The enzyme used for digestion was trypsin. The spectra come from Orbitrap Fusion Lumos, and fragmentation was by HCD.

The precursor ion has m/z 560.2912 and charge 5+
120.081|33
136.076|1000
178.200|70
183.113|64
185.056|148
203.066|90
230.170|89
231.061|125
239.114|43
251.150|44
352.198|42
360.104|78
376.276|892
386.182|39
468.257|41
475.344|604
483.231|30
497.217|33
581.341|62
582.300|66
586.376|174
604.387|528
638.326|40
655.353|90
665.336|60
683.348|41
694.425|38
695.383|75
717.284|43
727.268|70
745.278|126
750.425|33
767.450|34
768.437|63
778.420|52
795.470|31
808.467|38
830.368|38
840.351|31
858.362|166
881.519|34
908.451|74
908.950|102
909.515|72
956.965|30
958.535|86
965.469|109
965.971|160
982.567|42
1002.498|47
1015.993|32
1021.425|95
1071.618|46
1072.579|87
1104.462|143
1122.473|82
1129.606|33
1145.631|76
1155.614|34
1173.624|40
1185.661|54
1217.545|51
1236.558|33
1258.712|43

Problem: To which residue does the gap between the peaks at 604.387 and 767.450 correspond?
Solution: They sit 163.063 apart, and that matches tyrosine (Y) (residue mass 163.063).

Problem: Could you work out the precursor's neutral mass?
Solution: The m/z less the proton mass (1.00728), all multiplied by 5, is 2796.420 Da.

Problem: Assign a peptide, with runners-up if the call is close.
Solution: DDEFTHLYTLIVRPDNTYEVK(tmt) (99%)

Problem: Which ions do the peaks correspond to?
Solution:
136.076	immonium Y
376.276	y1
475.344	y2
604.387	y3
586.376	y3-H2O
858.362	b7
965.971	b16^2+ 13C
1104.462	b9-H2O
745.278	b6
231.061	b2
965.469	b16^2+
908.950	b15^2+ 13C
1021.425	b8
203.066	a2
230.170	tag ion
1122.473	b9
360.104	b3
908.451	b15^2+
727.268	b6-H2O
1217.545	b10-H2O
251.150	HL internal
239.114	TH internal
717.284	a6
352.198	THL internal
468.257	VRPD internal
386.182	FTH internal
830.368	a7
767.450	y4
120.081	immonium F
750.425	y4-NH3
1015.993	b17^2+
840.351	b7-H2O
483.231	RPDN internal
956.965	b16-NH3^2+

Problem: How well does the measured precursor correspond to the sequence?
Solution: The error is +0.8 ppm, given a calculated m/z of 560.2907.

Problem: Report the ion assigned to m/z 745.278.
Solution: The peak at m/z 745.278 is the ion b6, which here means the first 6 residues (DDEFTH), charge 1+.

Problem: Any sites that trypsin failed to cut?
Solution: No, none.